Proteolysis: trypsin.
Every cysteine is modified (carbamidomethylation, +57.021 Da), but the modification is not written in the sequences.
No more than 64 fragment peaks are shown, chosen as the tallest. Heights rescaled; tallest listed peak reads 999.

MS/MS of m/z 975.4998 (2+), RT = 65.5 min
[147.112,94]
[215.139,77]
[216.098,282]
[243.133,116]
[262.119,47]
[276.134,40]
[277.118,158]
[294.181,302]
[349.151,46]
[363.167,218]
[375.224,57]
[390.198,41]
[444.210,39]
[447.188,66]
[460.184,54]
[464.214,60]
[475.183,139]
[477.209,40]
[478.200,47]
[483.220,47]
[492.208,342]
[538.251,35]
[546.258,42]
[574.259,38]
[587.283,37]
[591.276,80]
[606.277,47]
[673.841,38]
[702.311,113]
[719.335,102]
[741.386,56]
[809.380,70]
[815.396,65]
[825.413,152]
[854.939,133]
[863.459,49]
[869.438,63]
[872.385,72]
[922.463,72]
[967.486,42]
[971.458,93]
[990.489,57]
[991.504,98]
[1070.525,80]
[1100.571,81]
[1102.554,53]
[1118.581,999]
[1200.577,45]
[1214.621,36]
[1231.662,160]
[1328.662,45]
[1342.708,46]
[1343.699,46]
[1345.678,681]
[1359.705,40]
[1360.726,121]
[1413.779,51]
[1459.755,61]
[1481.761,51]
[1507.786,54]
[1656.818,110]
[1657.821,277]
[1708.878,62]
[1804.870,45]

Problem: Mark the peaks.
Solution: {"y1": 147.112, "y2": 294.181, "y4": 538.251, "y6": 809.380, "y7": 922.463, "y9": 1118.581, "y10": 1231.662, "b2": 243.133, "b4": 444.210, "b5": 591.276, "b6": 719.335, "b14": 1656.818, "y9-H2O": 1100.571, "y11-NH3": 1342.708, "b6-NH3": 702.311, "b7-NH3": 815.396, "a2": 215.139, "internal-SNF": 349.151, "internal-SNFQ": 477.209}

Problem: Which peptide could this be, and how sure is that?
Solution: IESNFQIPVLRDEDFK, probability 0.99